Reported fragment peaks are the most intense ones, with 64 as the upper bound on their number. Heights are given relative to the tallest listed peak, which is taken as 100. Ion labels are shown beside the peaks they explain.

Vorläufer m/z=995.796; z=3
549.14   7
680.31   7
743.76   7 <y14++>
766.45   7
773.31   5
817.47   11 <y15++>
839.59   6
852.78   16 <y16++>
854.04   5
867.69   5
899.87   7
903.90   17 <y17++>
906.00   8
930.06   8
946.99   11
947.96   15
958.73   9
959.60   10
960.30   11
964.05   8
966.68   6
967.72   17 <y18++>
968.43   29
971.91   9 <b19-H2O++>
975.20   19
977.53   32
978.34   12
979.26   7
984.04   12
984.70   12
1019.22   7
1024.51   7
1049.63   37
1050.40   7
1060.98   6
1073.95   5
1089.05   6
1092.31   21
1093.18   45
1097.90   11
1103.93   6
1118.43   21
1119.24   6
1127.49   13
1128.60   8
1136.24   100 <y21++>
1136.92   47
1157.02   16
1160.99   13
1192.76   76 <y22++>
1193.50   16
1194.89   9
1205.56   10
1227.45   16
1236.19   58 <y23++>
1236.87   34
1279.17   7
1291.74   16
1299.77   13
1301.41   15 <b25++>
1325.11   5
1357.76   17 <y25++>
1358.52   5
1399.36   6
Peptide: EAADQSLSSYQTAM[+15.9949]STATTDLSSTHPIR - near certain
PTMs: oxidation on M14
Elemental formula: C122H197N35O50S
Monoisotopic mass: 2984.3669 Da
Matched intensity: 33%
Bonds covered: 10 of 27
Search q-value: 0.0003
Organism: Ceratopteris richardii

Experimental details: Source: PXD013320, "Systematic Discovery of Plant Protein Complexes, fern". The sample analysed here came from Ceratopteris richardii. Sample conditions: run type: fraction series; material: frond extract; extract: native extract, size exclusion chromatography. The digesting enzyme was trypsin. Instrument used: Orbitrap Fusion. Fragment tolerance: 0.5 m/z.